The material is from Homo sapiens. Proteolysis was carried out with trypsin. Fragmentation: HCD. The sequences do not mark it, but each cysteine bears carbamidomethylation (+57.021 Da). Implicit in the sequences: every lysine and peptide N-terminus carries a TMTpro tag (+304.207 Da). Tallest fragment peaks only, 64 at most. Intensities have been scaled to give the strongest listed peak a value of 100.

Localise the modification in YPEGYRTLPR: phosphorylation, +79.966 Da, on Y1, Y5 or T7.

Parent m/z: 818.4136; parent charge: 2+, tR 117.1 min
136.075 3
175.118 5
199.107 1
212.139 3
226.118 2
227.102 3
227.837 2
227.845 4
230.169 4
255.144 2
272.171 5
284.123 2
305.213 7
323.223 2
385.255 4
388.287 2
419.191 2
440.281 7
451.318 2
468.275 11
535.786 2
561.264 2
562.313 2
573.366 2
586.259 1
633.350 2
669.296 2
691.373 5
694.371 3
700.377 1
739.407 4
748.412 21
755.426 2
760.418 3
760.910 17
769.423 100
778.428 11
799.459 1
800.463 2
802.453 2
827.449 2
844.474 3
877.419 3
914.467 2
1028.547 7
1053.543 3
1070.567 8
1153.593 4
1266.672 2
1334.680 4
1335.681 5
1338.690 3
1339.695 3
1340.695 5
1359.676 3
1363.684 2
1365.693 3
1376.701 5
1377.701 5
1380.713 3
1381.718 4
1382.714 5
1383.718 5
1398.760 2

So it is T7: YPEGYRT(ph)LPR. Judged by b6 2+ at 535.786, b5 at 914.467 and b6 at 1070.567, the fit is to T7 and not to Y5. The modification must be on T7, not on Y1, to fit b1 at 468.275, b3 at 694.371 and b5 at 914.467.

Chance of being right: 0.99
Matched peaks: imm. Y at 136.075, y1 at 175.118, PE-CO internal at 199.107, PE internal at 227.102, y2-NH3 at 255.144, y2 at 272.171, PEG internal at 284.123, tag ion at 305.213, y3 at 385.255, a1 at 440.281, b1 at 468.275, b6 2+ at 535.786, b3 at 694.371, precursor-H3PO4 2+ at 769.423, y7-H3PO4 at 844.474, b5 at 914.467, b6-NH3 at 1053.543, b6 at 1070.567, b7-H3PO4 at 1153.593, b8-H3PO4 at 1266.672